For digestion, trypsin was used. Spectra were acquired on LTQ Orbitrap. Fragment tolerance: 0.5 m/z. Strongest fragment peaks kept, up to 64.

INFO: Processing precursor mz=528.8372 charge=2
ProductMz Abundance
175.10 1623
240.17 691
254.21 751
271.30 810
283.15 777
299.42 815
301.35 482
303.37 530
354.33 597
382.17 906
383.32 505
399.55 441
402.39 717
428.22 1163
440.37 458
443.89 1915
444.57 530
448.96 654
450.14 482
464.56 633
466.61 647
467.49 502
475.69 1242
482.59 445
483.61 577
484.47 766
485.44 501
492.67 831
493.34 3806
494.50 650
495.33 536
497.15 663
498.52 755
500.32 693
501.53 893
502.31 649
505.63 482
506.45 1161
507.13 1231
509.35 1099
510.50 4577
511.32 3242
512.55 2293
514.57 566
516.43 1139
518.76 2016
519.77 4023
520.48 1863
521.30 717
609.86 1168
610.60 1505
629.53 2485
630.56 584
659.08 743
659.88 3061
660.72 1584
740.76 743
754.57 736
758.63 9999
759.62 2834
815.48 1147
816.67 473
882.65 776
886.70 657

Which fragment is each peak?
- 175.10: y_1
- 271.30: a_2
- 299.42: b_2
- 303.37: y_2
- 402.39: y_3
- 428.22: b_3
- 443.89: y_7^2
- 484.47: y_4-NH3
- 501.53: y_4
- 519.77: prec-H2O^2
- 629.53: y_5
- 630.56: y_5 13C
- 754.57: b_6
- 758.63: y_6
- 759.62: y_6 13C
- 882.65: b_7
- 886.70: y_7

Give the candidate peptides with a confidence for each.
(cam)-LKEQVVKR
P(correct): 85%

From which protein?
Aldo-keto reductase family 1 member B1 (Akr1b1, P45376), residues 63 to 70.